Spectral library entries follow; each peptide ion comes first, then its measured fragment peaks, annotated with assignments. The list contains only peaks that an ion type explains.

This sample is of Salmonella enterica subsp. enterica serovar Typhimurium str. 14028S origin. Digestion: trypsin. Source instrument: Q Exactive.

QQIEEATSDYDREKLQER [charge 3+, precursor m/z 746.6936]
175.119; 3.76 "y1"
239.114; 5.05 "b2-H2O"
240.098; 11.11 "b2-NH3"
243.134; 3.60 "internal IE"
257.125; 5.50 "b2"
352.198; 2.97 "b3-H2O"
353.182; 6.51 "b3-NH3"
372.175; 3.28 "internal IEE"
482.221; 2.61 "b4-NH3"
934.934; 6.77 "y15(2+)"
958.551; 11.27 "y7"
1236.634; 26.43 "y9"
1351.657; 7.82 "y10"
1438.695; 13.58 "y11"
1539.749; 29.52 "y12"
1610.775; 60.85 "y13"
1721.802; 13.10 "y14-H2O"
1739.818; 67.67 "y14"
1850.852; 23.46 "y15-H2O"
1868.860; 100.00 "y15"
1981.947; 99.74 "y16"
Estimated confidence: 0.99

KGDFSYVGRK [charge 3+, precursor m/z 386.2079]
84.081; 61.57 "immonium K-NH3"
101.108; 2.04 "a1"
120.081; 24.87 "immonium F"
129.103; 15.10 "y1-H2O"
130.086; 4.15 "y1-NH3"
136.076; 96.29 "immonium Y"
147.113; 7.89 "y1"
169.098; 1.37 "b2-NH3"
172.109; 1.20 "y3-NH3(2+)"
223.108; 3.16 "internal SY-CO"
235.109; 3.73 "internal FS"
251.103; 1.73 "internal SY"
259.124; 3.46 "b5-H2O(2+)"
283.140; 3.29 "b3-H2O"
284.124; 6.65 "b3-NH3"
311.688; 6.11 "y5(2+)"
313.199; 3.40 "internal VGR"
320.123; 3.52 "internal GDF"
343.210; 4.75 "y3-NH3"
355.203; 6.24 "y6(2+)"
360.236; 84.08 "y3"
420.226; 3.68 "y7-NH3(2+)"
431.194; 6.63 "b4-NH3"
442.278; 4.76 "y4-NH3"
448.220; 14.34 "b4"
459.304; 100.00 "y4"
505.755; 4.41 "b9(2+)"
507.254; 5.39 "a5"
517.239; 12.30 "b5-H2O"
518.225; 9.48 "b5-NH3"
535.252; 23.08 "b5"
622.368; 37.74 "y5"
670.326; 5.69 "a6"
680.301; 8.42 "b6-H2O"
698.316; 22.03 "b6"
709.403; 18.05 "y6"
838.455; 2.94 "y7-H2O"
856.472; 12.90 "y7"
1028.515; 31.69 "y9"
Estimated confidence: 0.99